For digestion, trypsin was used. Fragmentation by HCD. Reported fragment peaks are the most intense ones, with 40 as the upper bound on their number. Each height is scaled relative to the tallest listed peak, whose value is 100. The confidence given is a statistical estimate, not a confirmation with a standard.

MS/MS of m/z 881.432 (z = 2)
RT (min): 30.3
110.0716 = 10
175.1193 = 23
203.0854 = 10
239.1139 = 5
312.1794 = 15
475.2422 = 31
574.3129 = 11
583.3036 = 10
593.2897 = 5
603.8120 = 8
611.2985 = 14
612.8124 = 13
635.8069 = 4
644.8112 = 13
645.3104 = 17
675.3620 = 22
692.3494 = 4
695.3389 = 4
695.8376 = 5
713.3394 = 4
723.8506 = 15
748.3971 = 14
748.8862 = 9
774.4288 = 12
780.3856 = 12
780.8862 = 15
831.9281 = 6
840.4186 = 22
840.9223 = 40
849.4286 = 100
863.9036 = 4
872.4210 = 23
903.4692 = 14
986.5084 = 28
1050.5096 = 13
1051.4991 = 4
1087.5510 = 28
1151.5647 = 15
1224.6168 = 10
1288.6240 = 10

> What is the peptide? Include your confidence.
AMLGTHTM(ox)EVTVYHR, 99%

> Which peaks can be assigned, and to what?
immonium H (110.0716), y1 (175.1193), b2 (203.0854), internal TH (239.1139), y2 (312.1794), y3 (475.2422), y4 (574.3129), a6 (583.3036), b6-H2O (593.2897), b6 (611.2985), y10-CH4SO^2+ (612.8124), y10-H2O^2+ (635.8069), y10^2+ (644.8112), y10^2+ isotope (645.3104), y5 (675.3620), y11^2+ (695.3389), y11^2+ isotope (695.8376), y12^2+ (723.8506), y6 (774.4288), y13^2+ (780.3856), y13^2+ isotope (780.8862), p-CH4SO^2+ (849.4286), p-H2O^2+ (872.4210), y7 (903.4692), y8-CH4SO (986.5084), y8 (1050.5096), y9-CH4SO (1087.5510), y9 (1151.5647), y10-CH4SO (1224.6168), y10 (1288.6240)